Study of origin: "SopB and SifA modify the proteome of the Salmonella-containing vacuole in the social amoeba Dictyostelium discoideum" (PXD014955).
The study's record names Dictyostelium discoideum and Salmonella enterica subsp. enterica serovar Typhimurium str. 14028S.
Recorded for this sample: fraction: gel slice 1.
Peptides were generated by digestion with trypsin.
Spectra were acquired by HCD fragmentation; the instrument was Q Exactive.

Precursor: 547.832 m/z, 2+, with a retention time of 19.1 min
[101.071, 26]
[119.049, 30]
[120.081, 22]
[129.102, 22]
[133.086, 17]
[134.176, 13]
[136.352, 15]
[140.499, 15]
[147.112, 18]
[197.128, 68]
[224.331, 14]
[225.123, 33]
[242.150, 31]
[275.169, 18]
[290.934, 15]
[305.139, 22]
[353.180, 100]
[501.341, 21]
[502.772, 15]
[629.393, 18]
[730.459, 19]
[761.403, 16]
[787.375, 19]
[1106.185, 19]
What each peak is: 147.112 y1, 275.169 y2, 501.341 y4, 629.393 y5, 225.123 b2, 353.180 b3, 129.102 y1-H2O, 197.128 a2, 242.150 internal IQ, 101.071 immonium Q
Top candidate: [Gln->pyro-Glu]-QIQLQLLQK
Confidence: confident
Modifications: cyclisation to pyroglutamate on the N-terminus; Elemental formula: C50H87N13O14; Monoisotopic mass: 1093.6495 Da; Matched intensity: 58%; Bonds covered: 6 of 8; Source protein: Uncharacterized protein (DDB_G0293128, Q54C68); Protein's organism: Dictyostelium discoideum; Observed mass: 1093.649 Da; Residues the ladder does not order: Q1-I2